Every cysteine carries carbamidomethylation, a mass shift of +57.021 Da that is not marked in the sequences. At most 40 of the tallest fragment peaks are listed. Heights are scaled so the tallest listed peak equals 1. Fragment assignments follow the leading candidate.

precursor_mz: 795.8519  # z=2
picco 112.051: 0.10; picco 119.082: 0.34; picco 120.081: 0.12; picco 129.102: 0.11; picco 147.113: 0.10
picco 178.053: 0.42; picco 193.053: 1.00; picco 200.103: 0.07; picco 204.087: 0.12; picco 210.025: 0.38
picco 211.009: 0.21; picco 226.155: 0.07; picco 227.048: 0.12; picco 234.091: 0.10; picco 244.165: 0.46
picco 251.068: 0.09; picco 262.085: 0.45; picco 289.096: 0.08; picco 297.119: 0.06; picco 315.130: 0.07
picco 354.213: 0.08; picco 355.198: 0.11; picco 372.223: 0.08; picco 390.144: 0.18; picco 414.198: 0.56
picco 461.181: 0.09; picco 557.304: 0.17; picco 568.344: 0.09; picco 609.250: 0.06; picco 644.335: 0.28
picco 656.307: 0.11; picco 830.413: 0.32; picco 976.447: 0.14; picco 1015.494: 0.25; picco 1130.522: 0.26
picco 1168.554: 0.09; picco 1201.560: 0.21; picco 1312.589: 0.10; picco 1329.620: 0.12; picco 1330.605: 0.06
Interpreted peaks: y(1)-H2O+ 129.102, y(1)+ 147.113, int QA 200.103, y(2)-H2O+ 226.155, a(2)+ 234.091, y(2)+ 244.165, b(2)+ 262.085, int CQ 289.096, int QAD 315.130, y(3)-H2O+ 354.213, y(3)-NH3+ 355.198, y(3)+ 372.223, b(3)+ 390.144, b(4)+ 461.181, y(5)+ 557.304, y(6)+ 644.335, y(12)-H2O++ 656.307, y(7)+ 830.413, y(9)+ 1015.494, y(10)+ 1130.522, y(11)+ 1201.560, y(12)-NH3+ 1312.589, y(12)+ 1329.620
Match: TCQADGQWSGQQPK
Posterior probability: 0.99
Other contenders: none found
PTMs: only the fixed ones
Formula: C65H99N21O24S
Mass error: -0.0 ppm
Explained intensity: 49%
Bonds covered: 10 of 13
Source protein: Sushi, von Willebrand factor type A, EGF and pentraxin domain-containing protein 1 (PLOB_00035863, A0ABN8P3E6)

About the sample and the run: Organism(s): Porites lobata. Sample details: material: coral fragment; extract: host S9 post-mitochondrial protein fraction, tryptic digest. Proteolysis: trypsin. The fragmentation method was HCD, and the measurements were made on Q Exactive.